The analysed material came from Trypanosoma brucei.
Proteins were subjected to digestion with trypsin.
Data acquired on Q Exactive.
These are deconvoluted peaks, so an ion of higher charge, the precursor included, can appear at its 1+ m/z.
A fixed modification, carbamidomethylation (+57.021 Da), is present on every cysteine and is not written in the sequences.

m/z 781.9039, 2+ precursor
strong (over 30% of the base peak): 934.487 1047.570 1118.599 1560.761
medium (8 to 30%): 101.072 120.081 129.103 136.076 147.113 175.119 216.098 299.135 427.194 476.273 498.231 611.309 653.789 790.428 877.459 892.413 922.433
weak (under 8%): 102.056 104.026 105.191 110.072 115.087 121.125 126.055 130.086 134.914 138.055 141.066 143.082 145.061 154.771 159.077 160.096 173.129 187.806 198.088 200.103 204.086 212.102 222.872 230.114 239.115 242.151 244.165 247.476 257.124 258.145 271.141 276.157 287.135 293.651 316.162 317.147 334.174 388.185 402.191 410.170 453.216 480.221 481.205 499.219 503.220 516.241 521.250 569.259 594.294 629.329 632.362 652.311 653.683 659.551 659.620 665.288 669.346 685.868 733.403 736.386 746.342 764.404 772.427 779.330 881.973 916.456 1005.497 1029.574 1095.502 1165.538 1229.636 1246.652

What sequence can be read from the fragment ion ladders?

Precursor m/z = 781.9039, charge = 2+, neutral mass = 1561.793 Da.

The y series is read from the C-terminus and starts from water plus a proton (19.018):
y1 147.113: +128.095 = K
y2 276.157: +129.044 = E
y4 476.273: +200.116 = a gap, perhaps L/I + S, or T + V
y(n) 632.362: +156.089 = a gap, perhaps R, or G + V
y(n) 733.403: +101.041 = T
y(n) 790.428: +57.025 = G
y(n) 877.459: +87.031 = S
y(n) 934.487: +57.028 = G
y(n) 1047.570: +113.083 = L/I
y(n) 1118.599: +71.029 = A
y(n) 1246.652: +128.053 = Q
Delta (MH+ - last y): 316.15 = a gap, perhaps C(+57.02) + R

For the b series, read from the N-terminus and start from a proton (1.007):
b2 159.077: +158.070 = a gap, perhaps A + S, or G + T
b3 216.098: +57.021 = G
b4 317.147: +101.049 = T
b6 516.241: +199.094 = a gap, perhaps A + Q
b7 629.329: +113.088 = L/I

Combined: [158.070 Da]GTQALGSGT[156.089 Da][200.116 Da]EK. These steps give only the mass of each gap. L = Leu or Ile.

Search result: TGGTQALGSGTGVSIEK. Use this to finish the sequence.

The gap of 158.070 is TG, calculated 158.069.
The gap of 156.089 is GV, calculated 156.090.
The gap of 200.116 is SI, calculated 200.116.
Total: 1561.795 Da calculated, 1561.793 Da from the precursor.

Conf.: 0.99
Marked peaks: 101.072 = imm. Q, 102.056 = imm. E, 129.103 = y1-H2O+, 130.086 = y1-NH3+, 141.066 = b2-H2O+, 145.061 = internal GS, 147.113 = y1+, 159.077 = b2+, 198.088 = b3-H2O+, 200.103 = internal QA, 212.102 = internal TQ-H2O, 216.098 = b3+, 230.114 = internal TQ, 242.151 = internal ALG, 258.145 = y2-H2O+, 276.157 = y2+, 287.135 = internal GTQ, 299.135 = b4-H2O+, 317.147 = b4+, 427.194 = b5-H2O+, 476.273 = y4+, 498.231 = b6-H2O+, 499.219 = b6-NH3+, 516.241 = b6+, 611.309 = b7-H2O+, 629.329 = b7+, 632.362 = y6+, 733.403 = y7+, 772.427 = y8-H2O+, 790.428 = y8+, 877.459 = y9+, 916.456 = y10-H2O+, 934.487 = y10+, 1029.574 = y11-H2O+, 1047.570 = y11+, 1118.599 = y12+, 1229.636 = y13-NH3+, 1246.652 = y13+